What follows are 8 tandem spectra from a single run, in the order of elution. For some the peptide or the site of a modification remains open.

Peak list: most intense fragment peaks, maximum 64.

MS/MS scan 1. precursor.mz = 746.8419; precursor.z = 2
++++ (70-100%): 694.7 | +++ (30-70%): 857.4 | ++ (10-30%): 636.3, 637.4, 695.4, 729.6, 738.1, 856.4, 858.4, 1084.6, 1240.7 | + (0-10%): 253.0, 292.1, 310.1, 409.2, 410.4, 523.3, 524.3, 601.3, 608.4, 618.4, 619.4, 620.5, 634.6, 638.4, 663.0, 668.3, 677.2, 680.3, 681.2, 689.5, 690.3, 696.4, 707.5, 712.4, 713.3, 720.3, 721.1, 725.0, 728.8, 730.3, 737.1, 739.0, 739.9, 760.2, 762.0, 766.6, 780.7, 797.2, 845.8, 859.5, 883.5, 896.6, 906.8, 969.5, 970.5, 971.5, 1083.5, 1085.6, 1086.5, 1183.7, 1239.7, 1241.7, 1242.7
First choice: DHGVNIPYC[+57.0215]FN[+0.9840]R
Posterior probability: 60%
Next best: DHGVNIPYC[+57.0215]FNR as its M+1 isotope - 30%
Peak assignments for the first candidate:
mz,ion
253.0,b2
310.1,b3
409.2,b4
523.3,b5
618.4,b6-H2O
619.4,b6-NH3
636.3,b6
689.5,y11++
738.1,precursor-H2O++
857.4,y6
858.4,y6 iso1
970.5,y7
971.5,y7 iso1
1084.6,y8
1085.6,y8 iso1
1183.7,y9
1240.7,y10
1241.7,y10 iso1

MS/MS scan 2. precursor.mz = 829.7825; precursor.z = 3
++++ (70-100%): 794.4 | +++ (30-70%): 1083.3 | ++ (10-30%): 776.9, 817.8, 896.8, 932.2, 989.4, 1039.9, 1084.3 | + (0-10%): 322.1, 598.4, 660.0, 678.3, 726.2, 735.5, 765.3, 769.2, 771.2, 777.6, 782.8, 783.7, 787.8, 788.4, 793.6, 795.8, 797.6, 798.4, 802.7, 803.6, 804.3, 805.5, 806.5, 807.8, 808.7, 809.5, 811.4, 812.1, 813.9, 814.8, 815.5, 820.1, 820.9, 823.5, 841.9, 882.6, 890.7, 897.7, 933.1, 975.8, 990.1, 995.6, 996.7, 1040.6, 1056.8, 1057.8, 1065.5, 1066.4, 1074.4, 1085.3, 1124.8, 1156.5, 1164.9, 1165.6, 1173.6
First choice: TGYSTNAEVLDQLVLFHPIIQK as its M+1 isotope
Posterior probability: 99%
Peak assignments:
mz,ion
598.4,y5
726.2,y12++
735.5,y6
776.9,y20+++
802.7,b15++
882.6,y7
896.8,y15++
932.2,y16++
989.4,y17++
995.6,y8
1039.9,y18++
1083.3,y19++
1164.9,y20++

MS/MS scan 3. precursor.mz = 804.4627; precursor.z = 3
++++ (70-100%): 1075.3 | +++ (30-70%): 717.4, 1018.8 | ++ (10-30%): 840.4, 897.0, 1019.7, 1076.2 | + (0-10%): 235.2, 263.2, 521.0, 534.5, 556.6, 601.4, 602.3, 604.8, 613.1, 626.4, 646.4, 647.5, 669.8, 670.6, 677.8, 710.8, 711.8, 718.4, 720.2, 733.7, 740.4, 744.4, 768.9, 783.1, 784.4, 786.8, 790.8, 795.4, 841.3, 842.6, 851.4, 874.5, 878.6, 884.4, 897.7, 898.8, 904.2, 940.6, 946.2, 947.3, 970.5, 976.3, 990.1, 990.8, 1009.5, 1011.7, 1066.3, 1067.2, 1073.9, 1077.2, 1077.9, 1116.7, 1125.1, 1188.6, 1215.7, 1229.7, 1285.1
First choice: YVLGSVLN[+0.9840]QVLLHQSIIGLESK
Posterior probability: 45%
Next best: YVLGSVLNQVLLHQ[+0.9840]SIIGLESK - 30%; YVLGSVLNQ[+0.9840]VLLHQSIIGLESK - 5%
Peak assignments for the first candidate:
mz,ion
235.2,a2
263.2,b2
601.4,b6-H2O
613.1,y11++
646.4,y6
717.4,y20+++
840.4,y15++
897.0,y16++
990.1,y18++
1018.8,y19++
1075.3,y20++

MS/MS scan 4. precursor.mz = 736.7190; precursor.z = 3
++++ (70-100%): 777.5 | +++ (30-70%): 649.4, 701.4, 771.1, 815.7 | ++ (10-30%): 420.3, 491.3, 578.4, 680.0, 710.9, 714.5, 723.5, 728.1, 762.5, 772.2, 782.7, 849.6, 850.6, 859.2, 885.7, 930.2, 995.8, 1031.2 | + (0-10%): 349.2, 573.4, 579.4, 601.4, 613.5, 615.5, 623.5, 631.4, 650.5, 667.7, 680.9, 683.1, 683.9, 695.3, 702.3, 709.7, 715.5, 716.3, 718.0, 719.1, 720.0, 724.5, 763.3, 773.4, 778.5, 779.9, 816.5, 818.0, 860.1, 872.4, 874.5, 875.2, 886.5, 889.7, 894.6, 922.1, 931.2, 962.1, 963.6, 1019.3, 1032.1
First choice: AVSMALGNSETALISLASAAMAK as its M+1 isotope
Posterior probability: 99%
Peak assignments:
mz,ion
349.2,y3
420.3,y4
491.3,y5
573.4,b6
578.4,y6
579.4,y6 iso1
623.5,b13++
631.4,y7-H2O
649.4,y7
650.5,y7 iso1
680.0,b14++ or y14-H2O++
714.5,b15-H2O++
723.5,b15++ or y15-H2O++
762.5,y8
763.3,y8 iso1
771.1,b16-H2O++
779.9,b16++
815.7,b17++
818.0,y17++
849.6,y9
859.2,b18++
874.5,y18++
885.7,b19-H2O++
894.6,b19++
930.2,b20++
995.8,b21++
1019.3,y21++
1031.2,b22++

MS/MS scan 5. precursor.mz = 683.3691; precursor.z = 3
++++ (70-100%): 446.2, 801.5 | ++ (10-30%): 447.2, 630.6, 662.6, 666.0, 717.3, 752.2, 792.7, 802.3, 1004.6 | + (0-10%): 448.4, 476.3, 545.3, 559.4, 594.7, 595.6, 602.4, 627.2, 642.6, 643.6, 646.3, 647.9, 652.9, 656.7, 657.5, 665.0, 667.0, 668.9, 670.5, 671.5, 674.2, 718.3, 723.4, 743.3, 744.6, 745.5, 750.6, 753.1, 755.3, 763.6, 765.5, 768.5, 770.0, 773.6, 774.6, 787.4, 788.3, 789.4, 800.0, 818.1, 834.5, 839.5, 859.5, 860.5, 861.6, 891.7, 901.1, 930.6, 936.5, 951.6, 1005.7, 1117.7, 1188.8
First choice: TFNISTVAGIIAAADGVPMAK as its M+1 isotope
Posterior probability: 99%
Peak assignments:
mz,ion
446.2,y4
447.2,y4 iso1
476.3,b4
602.4,y6
630.6,b13++
666.0,b14++
717.3,y7
718.3,y7 iso1
752.2,b16++
788.3,y8
789.4,y8 iso1
792.7,b17-H2O++
801.5,b17++
834.5,b8
859.5,y9
930.6,y10
1004.6,b10
1005.7,b10 iso1
1117.7,b11
1188.8,b12

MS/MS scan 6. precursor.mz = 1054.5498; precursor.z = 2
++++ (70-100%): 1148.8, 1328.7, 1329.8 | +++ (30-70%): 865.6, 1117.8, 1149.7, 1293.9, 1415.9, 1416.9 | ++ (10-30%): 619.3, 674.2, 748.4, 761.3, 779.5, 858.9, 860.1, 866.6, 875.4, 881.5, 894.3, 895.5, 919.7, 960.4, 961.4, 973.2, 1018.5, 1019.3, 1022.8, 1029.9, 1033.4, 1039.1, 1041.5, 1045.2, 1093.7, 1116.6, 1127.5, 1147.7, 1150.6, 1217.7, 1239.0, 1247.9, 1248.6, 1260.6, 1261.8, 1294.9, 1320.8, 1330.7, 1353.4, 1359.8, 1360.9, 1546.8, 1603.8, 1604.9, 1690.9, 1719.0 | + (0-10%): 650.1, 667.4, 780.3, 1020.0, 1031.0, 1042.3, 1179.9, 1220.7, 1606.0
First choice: GLVFSGMSPDGVLVEMVELK as its M+1 isotope
Posterior probability: 99%
Peak assignments:
mz,ion
619.3,y5
674.2,b7-H2O
748.4,y6
761.3,b8-H2O
779.5,b8
780.3,b8 iso1
919.7,y17++
960.4,y8
1045.2,precursor-H2O++
1116.6,y10
1147.7,b12
1260.6,b13
1261.8,b13 iso1
1328.7,y12
1329.8,y12 iso1
1359.8,b14
1360.9,b14 iso1
1415.9,y13
1416.9,y13 iso1
1546.8,y14
1603.8,y15
1690.9,y16
1719.0,b17

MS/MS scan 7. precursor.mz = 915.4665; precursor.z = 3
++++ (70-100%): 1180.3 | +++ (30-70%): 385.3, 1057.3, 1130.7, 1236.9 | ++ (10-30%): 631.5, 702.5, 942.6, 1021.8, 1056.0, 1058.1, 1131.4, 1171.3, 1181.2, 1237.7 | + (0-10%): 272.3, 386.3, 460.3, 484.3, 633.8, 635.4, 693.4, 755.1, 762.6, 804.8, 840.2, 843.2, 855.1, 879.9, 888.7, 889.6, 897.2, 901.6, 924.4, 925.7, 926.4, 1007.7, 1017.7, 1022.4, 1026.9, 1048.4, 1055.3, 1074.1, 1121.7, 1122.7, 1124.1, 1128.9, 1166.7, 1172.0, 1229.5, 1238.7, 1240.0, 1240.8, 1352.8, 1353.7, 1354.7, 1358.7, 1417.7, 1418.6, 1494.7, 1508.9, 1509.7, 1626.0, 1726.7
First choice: LFNLFGSYPAEIGVSMEDAAFVLPR as its M+1 isotope
Posterior probability: 99%
Peak assignments:
mz,ion
272.3,y2
385.3,y3
386.3,y3 iso1
484.3,y4
631.5,y5
635.4,b5
702.5,y6
755.1,b14++
855.1,b16-H2O++
888.7,y8
901.6,y17++
942.6,b8
1017.7,y9
1021.8,b19++
1055.3,y20++
1057.3,b20++
1121.7,b21-H2O++
1128.9,y21++
1130.7,b21++
1171.3,b22-H2O++
1180.3,b22++
1236.9,b23++
1352.8,b12
1508.9,b14
1509.7,b14 iso1

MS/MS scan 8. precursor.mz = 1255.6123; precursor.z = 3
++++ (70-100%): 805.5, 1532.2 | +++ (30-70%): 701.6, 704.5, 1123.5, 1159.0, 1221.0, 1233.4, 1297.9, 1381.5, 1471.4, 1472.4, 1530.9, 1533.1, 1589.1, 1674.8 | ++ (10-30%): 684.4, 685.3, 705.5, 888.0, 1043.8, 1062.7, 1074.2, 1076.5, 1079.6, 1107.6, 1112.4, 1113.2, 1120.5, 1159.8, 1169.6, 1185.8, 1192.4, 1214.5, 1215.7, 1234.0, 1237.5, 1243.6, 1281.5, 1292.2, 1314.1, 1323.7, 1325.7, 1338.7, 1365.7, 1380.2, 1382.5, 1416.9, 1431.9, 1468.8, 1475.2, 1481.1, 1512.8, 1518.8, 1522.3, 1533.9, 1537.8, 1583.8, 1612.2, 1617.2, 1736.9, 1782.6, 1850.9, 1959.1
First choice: GFNVLAVDADPDANLGLALGMSEEMIDSITPISEMK as its M+1 isotope
Posterior probability: 90%
Peak assignments:
mz,ion
684.4,b7-NH3
701.6,b7
704.5,y6
705.5,y6 iso1
805.5,y7
1062.7,b22-H2O++
1120.5,y10
1214.5,b12
1215.7,y11-H2O
1233.4,y11
1380.2,b27++
1471.4,b29-H2O++
1512.8,b15
1530.9,b30++
1532.2,y29++
1617.2,y31++

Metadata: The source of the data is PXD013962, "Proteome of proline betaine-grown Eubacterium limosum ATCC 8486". Sample species: Eubacterium limosum. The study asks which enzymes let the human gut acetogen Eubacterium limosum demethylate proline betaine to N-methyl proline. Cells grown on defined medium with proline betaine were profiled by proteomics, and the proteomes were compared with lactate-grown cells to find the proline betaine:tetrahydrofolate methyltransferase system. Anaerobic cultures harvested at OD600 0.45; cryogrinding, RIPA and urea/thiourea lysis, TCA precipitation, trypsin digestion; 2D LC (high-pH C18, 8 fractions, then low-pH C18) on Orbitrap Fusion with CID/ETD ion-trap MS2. The sample: strain: ATCC 8486; material: cells; medium: defined medium with 50 mM proline betaine; treatment: growth substrate proline betaine. Proteins were subjected to digestion with trypsin. Source instrument: Orbitrap Fusion. Low-resolution MS/MS; allow 0.5 m/z on fragment masses.